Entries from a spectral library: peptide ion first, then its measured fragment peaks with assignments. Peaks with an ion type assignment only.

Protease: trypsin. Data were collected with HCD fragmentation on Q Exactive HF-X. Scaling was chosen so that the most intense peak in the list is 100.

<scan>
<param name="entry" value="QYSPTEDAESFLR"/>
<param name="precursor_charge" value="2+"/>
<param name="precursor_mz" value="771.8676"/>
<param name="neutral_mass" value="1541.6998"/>
<mass_to_charge>120.083 136.078 175.122 264.138 274.122 275.104 292.133 361.155 362.138 379.167 522.311 582.788 651.356 722.395 762.862 837.421 966.466 1067.513 1164.569 1251.602</mass_to_charge>
<intensity>14.6 18.1 18.4 63.0 29.5 18.6 47.0 32.6 14.9 35.9 22.8 64.3 14.6 37.6 79.3 39.5 32.0 26.2 100.0 66.1</intensity>
<ion>"imm. F" "imm. Y" "y1" "a2" "b2-H2O" "b2-NH3" "b2" "b3-H2O" "b3-NH3" "b3" "y4" "y10 2+" "y5" "y6" "precursor-H2O 2+" "y7" "y8" "y9" "y10" "y11"</ion>
</scan>
Estimated probability: 0.99

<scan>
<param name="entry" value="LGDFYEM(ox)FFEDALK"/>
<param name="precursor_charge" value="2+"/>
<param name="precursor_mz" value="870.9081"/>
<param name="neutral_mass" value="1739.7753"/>
<mass_to_charge>120.083 129.104 130.088 136.078 147.115 171.115 260.201 283.148 286.144 293.117 311.142 320.129 331.239 405.220 433.216 446.266 483.194 575.311 654.811 722.379 952.490 1016.485 1081.541 1145.526 1244.596 1308.591</mass_to_charge>
<intensity>44.5 19.4 21.1 24.7 34.9 16.0 17.3 17.7 100.0 8.3 7.6 22.9 21.4 45.5 14.8 23.2 9.7 17.8 9.1 26.6 23.7 26.1 28.6 40.2 16.2 28.5</intensity>
<ion>"imm. F" "y1-H2O" "y1-NH3" "imm. Y" "y1" "b2" "y2" "int(FY-CO)" "b3" "int(YE)" "int(FY)" "int(GDF)" "y3" "a4" "b4" "y4" "int(GDFY)" "y5" "y10 2+" "y6" "y8-CH4SO" "y8" "y9-CH4SO" "y9" "y10-CH4SO" "y10"</ion>
</scan>
Estimated probability: 0.99